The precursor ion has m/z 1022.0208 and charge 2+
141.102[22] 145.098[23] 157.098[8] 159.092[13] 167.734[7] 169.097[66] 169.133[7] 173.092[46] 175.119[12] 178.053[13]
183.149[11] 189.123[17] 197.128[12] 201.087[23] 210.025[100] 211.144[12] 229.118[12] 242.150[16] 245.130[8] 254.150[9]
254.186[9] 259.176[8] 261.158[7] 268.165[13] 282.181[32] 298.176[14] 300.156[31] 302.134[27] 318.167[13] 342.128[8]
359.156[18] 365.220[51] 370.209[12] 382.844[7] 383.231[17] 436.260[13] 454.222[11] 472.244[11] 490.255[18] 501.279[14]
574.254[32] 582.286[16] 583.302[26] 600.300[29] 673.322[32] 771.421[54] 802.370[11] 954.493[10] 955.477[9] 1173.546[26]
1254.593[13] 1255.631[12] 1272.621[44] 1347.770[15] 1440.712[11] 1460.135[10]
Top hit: AGLQTEPTM[Oxidation]LDVPAITAEGI
Match confidence: high
Mass error: +1.4 ppm
Cleavages seen: 9 of 19
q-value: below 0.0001
Protein's organism: Leishmania tarentolae
Precursor neutral mass: 2042.027 Da
Peak labels: 189.123 [y(2)]; 318.167 [y(3)]; 490.255 [y(5)]; 771.421 [y(8)]; 242.150 [b(3)]; 370.209 [b(4)]; 600.300 [b(6)]; 1173.546 [b(11)]; 1272.621 [b(12)]; 1440.712 [b(14)]; 300.156 [y(3)-H2O]; 472.244 [y(5)-H2O]; 582.286 [b(6)-H2O]; 1254.593 [b(12)-H2O]; 268.165 [internal-VPA]; 282.181 [internal-PAI]; 302.134 [internal-TAE]; 359.156 [internal-QTE]; 383.231 [internal-PAIT]; 574.254 [internal-PTM[Oxidation]LD]; 673.322 [internal-PTM[Oxidation]LDV]

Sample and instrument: The study covers Leishmania tarentolae and Trypanosoma cruzi cruzi. The digesting enzyme was trypsin. Acquisition: HCD on Q Exactive.